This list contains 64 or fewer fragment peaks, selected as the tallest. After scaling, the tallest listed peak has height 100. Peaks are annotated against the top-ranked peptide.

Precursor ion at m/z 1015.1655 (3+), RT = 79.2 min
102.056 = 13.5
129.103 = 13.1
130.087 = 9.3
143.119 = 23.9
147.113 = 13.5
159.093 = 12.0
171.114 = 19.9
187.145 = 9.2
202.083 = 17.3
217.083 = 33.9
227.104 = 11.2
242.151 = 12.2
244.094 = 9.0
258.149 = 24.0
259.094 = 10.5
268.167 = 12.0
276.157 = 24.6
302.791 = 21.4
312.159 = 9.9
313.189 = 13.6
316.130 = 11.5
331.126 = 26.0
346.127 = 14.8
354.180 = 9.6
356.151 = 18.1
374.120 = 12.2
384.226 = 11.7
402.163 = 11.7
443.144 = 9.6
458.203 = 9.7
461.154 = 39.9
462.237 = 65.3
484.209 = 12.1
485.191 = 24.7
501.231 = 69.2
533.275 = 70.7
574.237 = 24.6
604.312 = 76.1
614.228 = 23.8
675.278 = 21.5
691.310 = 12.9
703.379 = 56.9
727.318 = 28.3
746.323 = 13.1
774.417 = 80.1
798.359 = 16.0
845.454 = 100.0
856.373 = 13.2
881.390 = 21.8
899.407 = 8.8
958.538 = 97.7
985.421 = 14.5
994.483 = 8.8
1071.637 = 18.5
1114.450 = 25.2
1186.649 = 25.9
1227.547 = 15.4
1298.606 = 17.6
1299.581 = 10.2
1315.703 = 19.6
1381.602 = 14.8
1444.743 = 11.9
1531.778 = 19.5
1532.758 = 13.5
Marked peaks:
m/z 147.11: y1
m/z 276.16: y2
m/z 462.24: y3
m/z 533.28: y4
m/z 604.31: y5
m/z 703.38: y6
m/z 774.42: y7
m/z 845.45: y8
m/z 958.54: y9
m/z 1071.64: y10
m/z 1186.65: y11
m/z 1315.70: y12
m/z 1444.74: y13
m/z 1531.78: y14
m/z 171.11: b2
m/z 258.15: b3
m/z 501.23: b5
m/z 727.32: b7
m/z 856.37: b8
m/z 985.42: b9
m/z 1114.45: b10
m/z 1227.55: b11
m/z 129.10: y1-18
m/z 130.09: y1-17
m/z 354.18: b4-18
m/z 484.21: b5-17
m/z 1381.60: b13-18
m/z 143.12: a2
m/z 202.08: int SN
m/z 217.08: int SE
m/z 227.10: int EP
m/z 242.15: int AAV
m/z 244.09: int NE
m/z 259.09: int EE
m/z 313.19: int AAVA
m/z 316.13: int WE
m/z 331.13: int SNE
m/z 346.13: int SEE
m/z 374.12: int EED
m/z 458.20: int AAWE
m/z 461.15: int SEED
m/z 485.19: int EPEE
m/z 102.06: E immonium
m/z 159.09: W immonium
Best hit: AVSNEPEEEELATLSEEDIIAAVAAWEK
Confidence in the match: 99%
Mass error: +6.2 ppm | Intensity explained: 81% | Backbone bonds with an ion: 22 of 27 | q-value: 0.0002 | Protein: Methionine--tRNA ligase, cytoplasmic (Mars1, D3Z941) | Species: Rattus norvegicus | Stretches of unproven order: A1-V2, N4-E5, P6-E7, A12-L14

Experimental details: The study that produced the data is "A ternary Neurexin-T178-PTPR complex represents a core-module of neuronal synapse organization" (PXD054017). The study covers Mus musculus and Rattus norvegicus. Proteins were subjected to digestion with trypsin. Fragmentation mode: HCD.